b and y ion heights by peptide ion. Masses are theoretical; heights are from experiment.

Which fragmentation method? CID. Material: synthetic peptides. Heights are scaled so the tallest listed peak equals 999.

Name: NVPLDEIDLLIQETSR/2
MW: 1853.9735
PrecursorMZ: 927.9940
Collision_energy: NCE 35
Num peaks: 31
262.151 4 y2
311.171 2 b3
363.199 14 y3
424.255 2 b4
492.241 44 y4
537.793 1 y9^2+
539.282 2 b5
594.335 1 y10^2+
620.300 125 y5
668.325 9 b6
716.370 2 y12^2+
733.384 133 y6
781.409 30 b7
821.438 999 y14^2+
846.468 80 y7
870.973 11 y15^2+
896.436 16 b8
959.552 34 y8
1009.520 35 b9
1074.579 81 y9
1122.604 71 b10
1187.663 35 y10
1235.688 63 b11
1316.706 21 y11
1363.747 22 b12
1431.733 22 y12
1492.789 11 b13
1544.817 4 y13
1593.837 13 b14
1641.869 66 y14
1680.869 3 b15

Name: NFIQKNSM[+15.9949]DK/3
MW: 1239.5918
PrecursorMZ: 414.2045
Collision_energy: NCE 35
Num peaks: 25
147.113 7 y1
205.091 2 y3^2+
248.607 5 y4^2+
262.119 217 b2
262.140 217 y2
305.629 9 y5^2+
316.182 13 b5^2+
369.676 55 y6^2+
373.203 7 b6^2+
375.203 58 b3
416.719 2 b7^2+
433.705 138 y7^2+
490.237 999 b8^2+
490.247 999 y8^2+
496.207 27 y4
503.261 7 b4
547.750 21 b9^2+
563.782 149 y9^2+
610.250 26 y5
631.356 8 b5
738.345 5 y6
745.399 1 b6
832.431 1 b7
979.467 1 b8
979.488 1 y8

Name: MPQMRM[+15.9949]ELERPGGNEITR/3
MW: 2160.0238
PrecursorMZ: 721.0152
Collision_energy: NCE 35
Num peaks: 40
229.101 2 b2
276.167 22 y2
345.182 17 y6^2+
357.159 12 b3
389.251 221 y3
396.172 6 b6^2+
422.220 128 y8^2+
460.693 28 b7^2+
488.200 16 b4
500.270 500 y9^2+
517.235 23 b8^2+
518.293 45 y4
564.791 48 y10^2+
581.756 44 b9^2+
621.333 711 y11^2+
632.336 62 y5
644.301 40 b5
659.807 438 b10^2+
685.855 104 y12^2+
689.358 371 y6
708.333 35 b11^2+
746.379 97 y7
759.372 18 y13^2+
765.355 28 b13^2+
791.336 44 b6
822.376 68 b14^2+
837.423 16 y14^2+
843.432 999 y8
886.897 455 b15^2+
902.943 76 y15^2+
920.379 285 b7
943.440 214 b16^2+
993.963 309 b17^2+
999.533 74 y9
1015.499 22 y17^2+
1033.463 26 b8
1128.576 13 y10
1162.505 100 b9
1241.660 2 y11
1318.606 2 b10

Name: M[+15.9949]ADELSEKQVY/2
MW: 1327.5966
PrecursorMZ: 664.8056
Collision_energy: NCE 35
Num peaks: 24
182.081 1 y1
219.080 21 b2
281.150 107 y2
334.107 32 b3
377.193 3 y6^2+
409.208 24 y3
460.705 15 b8^2+
463.149 60 b4
498.256 6 y8^2+
524.734 354 b9^2+
537.303 85 y4
574.269 999 b10^2+
576.233 108 b5
591.288 5 y10^2+
666.346 1 y5
753.378 157 y6
792.308 68 b7
866.462 51 y7
920.403 100 b8
995.504 27 y8
1048.462 290 b9
1110.531 31 y9
1147.530 92 b10
1181.568 3 y10